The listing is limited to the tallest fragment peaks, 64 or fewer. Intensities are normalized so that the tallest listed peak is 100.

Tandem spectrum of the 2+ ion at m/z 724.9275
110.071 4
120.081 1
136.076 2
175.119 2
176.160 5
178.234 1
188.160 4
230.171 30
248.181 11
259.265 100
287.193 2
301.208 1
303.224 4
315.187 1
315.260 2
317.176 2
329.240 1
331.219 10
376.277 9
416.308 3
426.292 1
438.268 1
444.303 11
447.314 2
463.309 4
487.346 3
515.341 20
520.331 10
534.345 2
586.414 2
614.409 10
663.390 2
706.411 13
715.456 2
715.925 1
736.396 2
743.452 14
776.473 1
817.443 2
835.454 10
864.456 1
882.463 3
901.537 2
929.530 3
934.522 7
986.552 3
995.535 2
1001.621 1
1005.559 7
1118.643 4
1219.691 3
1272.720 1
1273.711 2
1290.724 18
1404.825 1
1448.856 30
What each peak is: 230.171 tag ion, 303.224 a1, 331.219 b1, 376.277 y1, 416.308 a2, 426.292 b2-H2O, 444.303 b2, 463.309 y2, 487.346 a3, 515.341 b3, 520.331 y3, 586.414 a4, 614.409 b4, 706.411 y4, 715.456 a5, 715.925 prec-H2O^2+, 743.452 b5, 817.443 y5-H2O, 835.454 y5, 901.537 a6, 929.530 b6, 934.522 y6, 986.552 b7, 1005.559 y7, 1118.643 y8, 1448.856 prec
Hits:
  [TMT6plex]-TLAVEWGSK[TMT6plex] | 99%
Calculated monoisotopic mass: 1447.8441 Da | Precursor mass error: -2.5 ppm | Backbone bonds with an ion: 8 of 8 | From protein: Probable 2,4-dienoyl-CoA reductase [(2E)-enoyl-CoA-producing] (fadH, O34717) | Protein positions: 166-174 | Species: Bacillus subtilis | Measured neutral mass: 1447.840 Da

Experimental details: The sample was sourced from Bacillus subtilis PY79. Proteins were subjected to digestion with trypsin. Spectra from Orbitrap Fusion.